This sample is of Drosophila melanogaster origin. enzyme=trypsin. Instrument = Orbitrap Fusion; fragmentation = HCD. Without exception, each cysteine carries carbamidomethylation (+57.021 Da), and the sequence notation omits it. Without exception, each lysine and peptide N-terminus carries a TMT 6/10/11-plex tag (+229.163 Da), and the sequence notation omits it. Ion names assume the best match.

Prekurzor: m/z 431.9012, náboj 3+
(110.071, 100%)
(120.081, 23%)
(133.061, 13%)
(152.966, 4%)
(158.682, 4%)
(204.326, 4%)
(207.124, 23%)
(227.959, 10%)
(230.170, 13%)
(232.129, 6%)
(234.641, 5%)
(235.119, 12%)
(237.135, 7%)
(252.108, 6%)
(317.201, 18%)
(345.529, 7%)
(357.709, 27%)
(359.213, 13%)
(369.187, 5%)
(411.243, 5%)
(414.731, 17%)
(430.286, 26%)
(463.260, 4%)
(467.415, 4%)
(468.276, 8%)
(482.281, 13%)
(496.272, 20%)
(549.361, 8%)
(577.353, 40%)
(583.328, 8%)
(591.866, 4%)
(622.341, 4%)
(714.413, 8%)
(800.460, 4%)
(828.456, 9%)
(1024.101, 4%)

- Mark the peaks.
  133.061 y1 | 232.129 y2 | 369.187 y3 | 317.201 b1 | 430.286 b2 | 577.353 b3 | 714.413 b4 | 357.709 b4^2 | 828.456 b5 | 414.731 b5^2 | 463.260 b6^2 | 549.361 a3 | 800.460 a5 | 207.124 int PH-28 | 235.119 int PH | 237.135 int HV | 252.108 int HN | 110.071 imm H | 120.081 imm F | 230.170 whole tag

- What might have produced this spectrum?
  1. SLFHNPHVN - 0.99

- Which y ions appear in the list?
  y1, y2 and y3.

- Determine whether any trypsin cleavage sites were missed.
  Count: 0.

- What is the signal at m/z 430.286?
  The peak at m/z 430.286 is assigned to b2, which represents the first 2 residues (SL), charge 1+.